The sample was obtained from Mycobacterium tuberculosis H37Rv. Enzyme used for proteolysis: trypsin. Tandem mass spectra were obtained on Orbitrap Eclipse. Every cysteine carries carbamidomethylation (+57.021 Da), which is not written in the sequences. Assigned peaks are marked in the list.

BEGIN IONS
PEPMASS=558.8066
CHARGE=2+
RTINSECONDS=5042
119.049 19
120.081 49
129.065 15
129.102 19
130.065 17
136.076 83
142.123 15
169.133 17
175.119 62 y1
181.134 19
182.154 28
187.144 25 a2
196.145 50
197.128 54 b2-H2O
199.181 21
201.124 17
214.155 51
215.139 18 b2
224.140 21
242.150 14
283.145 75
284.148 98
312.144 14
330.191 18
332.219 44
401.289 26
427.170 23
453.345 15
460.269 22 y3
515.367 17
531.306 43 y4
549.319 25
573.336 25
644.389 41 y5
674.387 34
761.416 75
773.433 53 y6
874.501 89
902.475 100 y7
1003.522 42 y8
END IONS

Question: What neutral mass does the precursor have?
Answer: Using (m/z − 1.00728) × 2, the mass is 1115.599 Da.

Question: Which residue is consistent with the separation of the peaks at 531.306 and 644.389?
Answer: Spacing 113.083 -> leucine or isoleucine (L/I), residue mass 113.084.

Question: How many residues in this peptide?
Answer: Length: 9 residues.

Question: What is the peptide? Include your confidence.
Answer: LTEELAWVR - very high
Probably co-isolated: QILSTGDLLR [z=2] - b2 242.150, y3 401.289, y5 573.336, y6 674.387, y7 761.416, y8 874.501